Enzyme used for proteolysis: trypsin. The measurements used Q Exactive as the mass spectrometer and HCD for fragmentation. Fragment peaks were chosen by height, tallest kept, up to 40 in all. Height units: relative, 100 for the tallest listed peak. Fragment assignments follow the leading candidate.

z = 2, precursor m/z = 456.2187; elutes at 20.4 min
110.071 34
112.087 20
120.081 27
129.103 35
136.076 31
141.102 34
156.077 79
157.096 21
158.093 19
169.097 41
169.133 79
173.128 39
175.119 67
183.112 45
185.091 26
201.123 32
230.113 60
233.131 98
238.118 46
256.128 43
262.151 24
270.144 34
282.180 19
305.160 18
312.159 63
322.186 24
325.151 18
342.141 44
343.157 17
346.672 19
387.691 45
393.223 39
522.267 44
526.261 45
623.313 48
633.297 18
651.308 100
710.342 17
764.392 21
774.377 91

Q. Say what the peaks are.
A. {"y1+": 175.119, "y2+": 322.186, "y3+": 393.223, "y4+": 522.267, "y5+": 651.308, "y6+": 764.392, "y1-NH3+": 158.093, "y2-NH3+": 305.160, "y5-H2O+": 633.297, "a2+": 233.131, "immonium R-NH3": 112.087, "immonium F": 120.081}

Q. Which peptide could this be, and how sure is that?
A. M(+15.99)IEEAFR
Assignment confidence: high
Other possibilities: none in contention

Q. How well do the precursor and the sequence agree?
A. The m/z calculates to 456.2182, so the error is +1.1 ppm.

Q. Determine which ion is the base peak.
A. The signal at m/z 651.308 corresponds to y5+, namely the last 5 residues (EEAFR), charge 1+.

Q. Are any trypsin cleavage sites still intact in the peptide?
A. Count: 0.

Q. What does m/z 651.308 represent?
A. m/z: 651.308 | Ion: y5+ | Description: the last 5 residues (EEAFR), charge 1+